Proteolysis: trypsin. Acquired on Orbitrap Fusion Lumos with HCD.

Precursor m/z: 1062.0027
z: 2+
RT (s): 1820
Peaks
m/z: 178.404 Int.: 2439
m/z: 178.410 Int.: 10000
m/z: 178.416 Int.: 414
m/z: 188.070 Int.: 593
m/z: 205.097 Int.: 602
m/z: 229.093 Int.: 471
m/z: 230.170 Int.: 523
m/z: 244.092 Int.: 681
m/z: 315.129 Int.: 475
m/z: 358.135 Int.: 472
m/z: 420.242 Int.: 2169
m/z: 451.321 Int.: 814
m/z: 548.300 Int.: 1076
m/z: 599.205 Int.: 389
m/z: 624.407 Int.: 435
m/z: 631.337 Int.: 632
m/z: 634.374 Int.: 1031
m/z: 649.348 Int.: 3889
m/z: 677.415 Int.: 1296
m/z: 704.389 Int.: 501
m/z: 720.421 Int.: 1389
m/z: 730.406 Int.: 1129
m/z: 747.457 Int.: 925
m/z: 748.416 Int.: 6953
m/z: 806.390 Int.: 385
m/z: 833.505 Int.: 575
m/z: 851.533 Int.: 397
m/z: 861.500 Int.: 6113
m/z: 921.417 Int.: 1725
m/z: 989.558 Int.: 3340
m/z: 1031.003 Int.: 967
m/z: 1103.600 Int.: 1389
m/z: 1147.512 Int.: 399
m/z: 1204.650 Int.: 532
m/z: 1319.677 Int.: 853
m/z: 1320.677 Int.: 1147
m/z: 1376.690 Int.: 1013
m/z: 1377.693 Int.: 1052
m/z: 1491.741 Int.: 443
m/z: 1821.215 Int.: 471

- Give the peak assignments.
  205.097 = y1, 420.242 = b1, 548.300 = b2, 649.348 = b3, 748.416 = b4, 861.500 = b5, 989.558 = b6, 1103.600 = b7, 1204.650 = b8, 1319.677 = b9, 1376.690 = b10, 631.337 = b3-18, 730.406 = b4-18, 720.421 = a4, 833.505 = a5, 229.093 = int. NN, 244.092 = int. NE, 315.129 = int. NEA, 358.135 = int. NNE, 1320.677 = b9 isotope, 1377.693 = b10 isotope

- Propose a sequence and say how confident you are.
  [+304.2071]-DQTVIQNTDGNNNEAW
Confidence: confident, 99%

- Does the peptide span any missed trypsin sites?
  It has none.

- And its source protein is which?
  Serotransferrin (TF, Q29443, Bos taurus), residues 561 to 576.

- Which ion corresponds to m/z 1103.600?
  Peak m/z 1103.600 -> b7: the first 7 residues (DQTVIQN), charge 1+.